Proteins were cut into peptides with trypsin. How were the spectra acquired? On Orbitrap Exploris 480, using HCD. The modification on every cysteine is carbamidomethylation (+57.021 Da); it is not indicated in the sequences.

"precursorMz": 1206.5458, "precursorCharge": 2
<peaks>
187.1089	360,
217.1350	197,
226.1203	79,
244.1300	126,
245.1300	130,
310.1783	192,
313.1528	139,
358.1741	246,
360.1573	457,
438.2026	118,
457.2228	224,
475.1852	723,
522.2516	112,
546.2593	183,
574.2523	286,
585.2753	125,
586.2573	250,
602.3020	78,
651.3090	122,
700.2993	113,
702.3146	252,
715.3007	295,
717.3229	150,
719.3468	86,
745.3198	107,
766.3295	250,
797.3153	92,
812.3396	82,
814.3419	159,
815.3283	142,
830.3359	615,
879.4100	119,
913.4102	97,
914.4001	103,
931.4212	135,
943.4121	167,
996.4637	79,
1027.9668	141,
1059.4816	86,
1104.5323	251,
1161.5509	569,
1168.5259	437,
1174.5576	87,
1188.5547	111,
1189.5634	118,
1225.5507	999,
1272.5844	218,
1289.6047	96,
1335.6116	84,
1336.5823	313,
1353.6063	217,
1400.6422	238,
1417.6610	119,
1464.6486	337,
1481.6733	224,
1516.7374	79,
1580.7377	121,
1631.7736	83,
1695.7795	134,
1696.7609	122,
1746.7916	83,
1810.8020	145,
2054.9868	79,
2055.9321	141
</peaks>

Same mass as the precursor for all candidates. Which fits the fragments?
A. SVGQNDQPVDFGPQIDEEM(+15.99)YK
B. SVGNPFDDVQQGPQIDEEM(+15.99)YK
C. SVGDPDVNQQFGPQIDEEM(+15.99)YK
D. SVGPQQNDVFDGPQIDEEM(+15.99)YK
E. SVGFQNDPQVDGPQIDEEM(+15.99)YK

SVGNPFDDVQQGPQIDEEM(+15.99)YK, option B. Totals of matched b and y ions: 9 for A, 20 for B, 9 for C, 9 for D and 9 for E.

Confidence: near certain, 99%
Annotation: 187.1089 is b2+; 217.1350 is int PF-CO; 226.1203 is b3-H2O+; 244.1300 is b3+; 245.1300 is int PF; 310.1783 is y2+; 358.1741 is b4+; 360.1573 is int PFD; 438.2026 is b5-NH3+; 475.1852 is int PFDD; 574.2523 is int PFDDV; 585.2753 is b6-NH3+; 586.2573 is y4+; 602.3020 is b6+; 700.2993 is b7-NH3+; 702.3146 is int PFDDVQ; 715.3007 is y5+; 717.3229 is b7+; 766.3295 is y6-CH4SO+; 814.3419 is b8-H2O+; 815.3283 is b8-NH3+; 830.3359 is y6+; 879.4100 is y7-CH4SO+; 913.4102 is b9-H2O+; 914.4001 is b9-NH3+; 931.4212 is b9+; 943.4121 is y7+; 1027.9668 is y17++; 1059.4816 is b10+; 1104.5323 is y9-CH4SO+; 1161.5509 is y10-CH4SO+; 1168.5259 is y9+; 1225.5507 is y10+; 1289.6047 is y11-CH4SO+; 1336.5823 is y11-NH3+; 1353.6063 is y11+; 1417.6610 is y12-CH4SO+; 1464.6486 is y12-NH3+; 1481.6733 is y12+; 1516.7374 is y13-CH4SO+; 1580.7377 is y13+; 1631.7736 is y14-CH4SO+; 1695.7795 is y14+; 1746.7916 is y15-CH4SO+; 1810.8020 is y15+